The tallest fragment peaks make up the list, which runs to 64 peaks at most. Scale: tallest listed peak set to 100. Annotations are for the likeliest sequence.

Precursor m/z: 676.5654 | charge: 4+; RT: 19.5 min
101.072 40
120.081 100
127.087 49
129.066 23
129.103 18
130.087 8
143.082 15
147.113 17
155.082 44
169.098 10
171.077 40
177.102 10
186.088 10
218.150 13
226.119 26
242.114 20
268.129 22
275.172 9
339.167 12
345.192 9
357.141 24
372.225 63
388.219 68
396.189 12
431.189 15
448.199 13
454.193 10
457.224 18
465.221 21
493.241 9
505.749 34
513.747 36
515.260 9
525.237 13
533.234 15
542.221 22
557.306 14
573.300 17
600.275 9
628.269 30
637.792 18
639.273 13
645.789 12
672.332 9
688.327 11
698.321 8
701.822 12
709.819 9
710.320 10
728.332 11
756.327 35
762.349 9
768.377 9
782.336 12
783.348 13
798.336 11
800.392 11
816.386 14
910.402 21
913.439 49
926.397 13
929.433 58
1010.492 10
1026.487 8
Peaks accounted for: immonium F at 120.08, y4 at 388.22, y10 at 913.44, GP-CO internal at 127.09, GP internal at 155.08, P[Oxidation]G internal at 171.08, a2 at 101.07, b8 at 756.33, y11++ at 505.75, P[Oxidation]GDRGE internal at 628.27, GPA internal at 226.12, AP[Oxidation]GD internal at 357.14, b2 at 129.07, P[Oxidation]GP internal at 268.13, b3 at 242.11, y10++ at 457.22, y1-H2O at 129.10, y1 at 147.11, y6 at 573.30, P[Oxidation]G-CO internal at 143.08, y9 at 816.39, b10 at 926.40, b17++ at 783.35, y2 at 218.15, b14++ at 645.79, P[Oxidation]GPA internal at 339.17, P[Oxidation]GPAG internal at 396.19, a8 at 728.33, y7 at 688.33, PA internal at 169.10, b16++ isotope at 710.32, y11 at 1010.49, GQ internal at 186.09, b16++ at 709.82, y3 at 275.17, PP[Oxidation]GPAG internal at 493.24, y1-NH3 at 130.09
Best candidate: GAP[Oxidation]GDRGEP[Oxidation]GPP[Oxidation]GPAGFAGPPGADGQP[Oxidation]GAK
Estimated confidence: very weak
Other candidates: GAP[Oxidation]GDRGEP[Oxidation]GPPGPAGFAGPP[Oxidation]GADGQP[Oxidation]GAK, very weak; GAP[Oxidation]GDRGEPGPP[Oxidation]GPAGFAGPP[Oxidation]GADGQP[Oxidation]GAK, very weak; GAP[Oxidation]GDRGEP[Oxidation]GPP[Oxidation]GPAGFAGPP[Oxidation]GADGQPGAK, very weak
The doubt is over which residue is modified.

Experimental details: Sample from Homo sapiens. Sample details: material: anterior tibialis tendon; extract: fascicle (laser capture). Enzyme: trypsin. The measurements were made on Q Exactive.